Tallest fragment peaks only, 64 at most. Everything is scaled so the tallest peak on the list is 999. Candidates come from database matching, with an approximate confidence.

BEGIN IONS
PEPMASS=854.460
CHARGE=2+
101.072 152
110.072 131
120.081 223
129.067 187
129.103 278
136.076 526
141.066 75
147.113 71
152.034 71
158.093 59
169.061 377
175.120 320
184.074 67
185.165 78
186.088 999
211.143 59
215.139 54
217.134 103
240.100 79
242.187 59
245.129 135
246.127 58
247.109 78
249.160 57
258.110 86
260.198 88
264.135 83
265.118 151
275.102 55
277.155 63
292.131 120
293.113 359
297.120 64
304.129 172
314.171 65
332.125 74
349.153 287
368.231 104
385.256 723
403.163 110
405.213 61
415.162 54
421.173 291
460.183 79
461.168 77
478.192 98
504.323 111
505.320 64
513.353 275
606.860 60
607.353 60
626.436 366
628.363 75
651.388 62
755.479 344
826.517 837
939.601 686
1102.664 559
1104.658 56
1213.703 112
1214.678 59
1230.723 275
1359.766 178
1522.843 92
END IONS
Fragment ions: 175.120 -> y1+ +R, 385.256 -> y3+ +PL, 513.353 -> y4+ +K, 626.436 -> y5+ +L, 755.479 -> y6+ +E, 826.517 -> y7+ +A, 939.601 -> y8+ +L, 1102.664 -> y9+ +Y, 1230.723 -> y10+ +Q, 1359.766 -> y11+ +E, 1522.843 -> y12+ +Y, 186.088 -> b2+ +GQ, 349.153 -> b3+ +Y, 478.192 -> b4+ +E, 368.231 -> y3-NH3+, 1213.703 -> y10-NH3+, 606.860 -> y10-H2O++, 607.353 -> y10-NH3++, 169.061 -> b2-NH3+, 332.125 -> b3-NH3+, 460.183 -> b4-H2O+, 461.168 -> b4-NH3+, 158.093 -> a2+, 211.143 -> int. PL, 240.100 -> int. EQ-H2O, 242.187 -> int. LK, 249.160 -> int. YL-CO, 258.110 -> int. EQ, 264.135 -> int. QY-CO, 265.118 -> int. YE-CO, 275.102 -> int. YE-H2O, 277.155 -> int. YL, 292.131 -> int. QY, 293.113 -> int. YE, 314.171 -> int. LAE, 403.163 -> int. QYE-H2O, 405.213 -> int. QYL, 421.173 -> int. QYE, 101.072 -> imm Q, 136.076 -> imm Y
Top hit: GQYEQYLAELKPLR
Certainty: 99%
Lower-ranked matches: none
Modified residues: none | Elemental formula: C78H122N20O23 | Calculated mass: 1706.8992 Da | Bonds covered: 11 of 13 | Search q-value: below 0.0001 | Source protein: Cytochrome c oxidase subunit 6, mitochondrial (cox-6, Q01359) | Organism: Neurospora crassa | Precursor neutral mass: 1706.905 Da | Residues whose order the peaks leave open: G1-Q2, P12-L13

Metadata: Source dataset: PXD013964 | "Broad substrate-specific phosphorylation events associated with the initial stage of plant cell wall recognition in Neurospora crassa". Source species: Neurospora crassa. Sample details: strain: FGSC 2489; genotype: wild type; medium: Vogel's salts, pre-grown on 2% sucrose; treatment: cellobiose; dose: 0.5%; time: 2 minute. For digestion, trypsin was used. Instrument = Q Exactive.